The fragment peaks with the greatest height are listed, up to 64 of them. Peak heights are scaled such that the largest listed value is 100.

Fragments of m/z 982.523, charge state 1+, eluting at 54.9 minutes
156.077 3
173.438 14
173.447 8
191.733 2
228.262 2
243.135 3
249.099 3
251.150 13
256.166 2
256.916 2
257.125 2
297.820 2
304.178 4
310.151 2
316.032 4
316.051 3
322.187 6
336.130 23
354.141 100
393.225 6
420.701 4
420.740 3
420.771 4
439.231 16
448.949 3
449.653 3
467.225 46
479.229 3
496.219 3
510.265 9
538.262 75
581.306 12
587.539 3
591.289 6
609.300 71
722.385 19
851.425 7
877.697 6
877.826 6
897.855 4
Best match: SEHLAAIEI
Est. probability: 99%
Could also be: none in contention
PTMs: none; Elemental formula: C43H71N11O15; Theoretical neutral mass: 981.5131 Da; Share of listed intensity explained: 77%; Cleavages seen: 6 of 8; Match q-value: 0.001; Neutral mass: 981.516 Da; Order not fixed by the main ion series: S1-H3
Labelled peaks:
m/z 243.135: y(2)-H2O
m/z 251.150: internal HL
m/z 256.166: internal LAA
m/z 322.187: internal HLA
m/z 354.141: b(3)
m/z 393.225: internal HLAA
m/z 439.231: a(4)
m/z 467.225: b(4)
m/z 510.265: a(5)
m/z 538.262: b(5)
m/z 581.306: a(6)
m/z 591.289: b(6)-H2O
m/z 609.300: b(6)
m/z 722.385: b(7)
m/z 851.425: b(8)

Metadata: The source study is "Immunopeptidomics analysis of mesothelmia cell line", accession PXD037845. In terms of species, the sample is from Homo sapiens. Note that the peptides were measured with no protease digestion. MS used: Orbitrap Fusion.